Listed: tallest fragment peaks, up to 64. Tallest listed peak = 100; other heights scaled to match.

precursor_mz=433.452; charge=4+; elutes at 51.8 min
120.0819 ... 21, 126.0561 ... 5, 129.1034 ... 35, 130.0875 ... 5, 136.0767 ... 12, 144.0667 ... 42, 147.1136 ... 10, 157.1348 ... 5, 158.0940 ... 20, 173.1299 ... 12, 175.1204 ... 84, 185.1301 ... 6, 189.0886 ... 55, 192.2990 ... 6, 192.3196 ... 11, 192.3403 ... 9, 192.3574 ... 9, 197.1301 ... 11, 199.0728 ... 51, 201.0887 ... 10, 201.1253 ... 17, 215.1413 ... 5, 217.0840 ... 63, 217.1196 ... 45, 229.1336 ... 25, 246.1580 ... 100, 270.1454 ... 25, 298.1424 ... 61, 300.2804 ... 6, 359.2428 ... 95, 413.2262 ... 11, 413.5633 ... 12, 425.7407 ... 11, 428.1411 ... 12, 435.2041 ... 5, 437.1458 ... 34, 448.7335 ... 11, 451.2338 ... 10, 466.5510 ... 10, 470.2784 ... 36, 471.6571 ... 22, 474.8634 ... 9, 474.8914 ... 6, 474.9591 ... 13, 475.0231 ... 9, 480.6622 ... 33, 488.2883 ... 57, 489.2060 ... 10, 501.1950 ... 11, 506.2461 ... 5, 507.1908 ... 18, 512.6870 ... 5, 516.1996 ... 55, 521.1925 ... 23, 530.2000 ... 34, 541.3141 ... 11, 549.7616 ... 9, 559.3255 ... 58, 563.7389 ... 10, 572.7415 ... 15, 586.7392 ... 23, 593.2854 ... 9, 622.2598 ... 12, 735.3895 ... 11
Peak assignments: {"y_1 +R": 175.1204, "y_2 +A": 246.1580, "y_3 +I": 359.2428, "y_4 +E": 488.2883, "y_5 +A": 559.3255, "y_9²⁺": 506.2461, "y_10²⁺ +S": 549.7616, "y_11²⁺ +S": 593.2854, "b_2 +DT": 217.0840, "y_1-NH3": 158.0940, "y_2-NH3": 229.1336, "y_4-H2O": 470.2784, "y_5-H2O": 541.3141, "b_2-H2O": 199.0728, "b_3-H2O": 298.1424, "a_2": 189.0886, "internal-IA-CO": 157.1348, "internal-TV-CO": 173.1299, "internal-IA": 185.1301, "internal-AE": 201.0887, "internal-TV": 201.1253}
Top candidate: DTVETSSDSVIAEIAR and a calcium ion in place of two protons (+37.947 Da), position not fixed by the fragments, 0.90
Protein: Protein SLX4IP (SLX4IP, Q5VYV7) | Taxon: Homo sapiens

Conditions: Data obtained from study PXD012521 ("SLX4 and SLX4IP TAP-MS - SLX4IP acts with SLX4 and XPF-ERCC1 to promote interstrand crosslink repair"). Sample origin: Homo sapiens. The sample: strain: HEK293T; material: cells; genotype: stable expression of C-terminal SFB-tagged SLX4IP; treatment: untreated; extract: tandem affinity purification (streptavidin and S-protein beads). Proteins were proteolysed with trypsin. Spectra were recorded on Q Exactive using HCD fragmentation.